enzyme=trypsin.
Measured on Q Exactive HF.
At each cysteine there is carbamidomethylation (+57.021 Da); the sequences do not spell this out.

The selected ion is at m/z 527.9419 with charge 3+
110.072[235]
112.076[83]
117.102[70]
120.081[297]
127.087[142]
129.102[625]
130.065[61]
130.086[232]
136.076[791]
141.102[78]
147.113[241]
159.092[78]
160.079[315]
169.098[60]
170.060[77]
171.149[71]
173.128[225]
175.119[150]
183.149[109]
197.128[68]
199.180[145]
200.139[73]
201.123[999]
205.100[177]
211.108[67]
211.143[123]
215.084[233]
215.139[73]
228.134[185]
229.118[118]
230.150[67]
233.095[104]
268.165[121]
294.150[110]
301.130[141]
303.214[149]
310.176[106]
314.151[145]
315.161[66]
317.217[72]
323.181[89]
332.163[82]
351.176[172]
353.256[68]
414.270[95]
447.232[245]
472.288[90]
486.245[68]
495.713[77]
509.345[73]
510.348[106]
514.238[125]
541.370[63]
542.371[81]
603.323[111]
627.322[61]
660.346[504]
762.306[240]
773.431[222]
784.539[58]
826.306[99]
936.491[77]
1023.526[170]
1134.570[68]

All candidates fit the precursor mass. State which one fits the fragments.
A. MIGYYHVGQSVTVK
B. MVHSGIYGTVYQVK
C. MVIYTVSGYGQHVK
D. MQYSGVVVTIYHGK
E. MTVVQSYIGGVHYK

Candidate E, MTVVQSYIGGVHYK.

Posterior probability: 0.99
Peak annotations:
- 147.113: y1
- 310.176: y2
- 447.232: y3
- 603.323: y5
- 660.346: y6
- 773.431: y7
- 936.491: y8
- 1023.526: y9
- 233.095: b2
- 332.163: b3
- 129.102: y1-H2O
- 130.086: y1-NH3
- 215.084: b2-H2O
- 314.151: b3-H2O
- 205.100: a2
- 228.134: IGG internal
- 351.176: GGVH internal
- 110.072: immonium H
- 136.076: immonium Y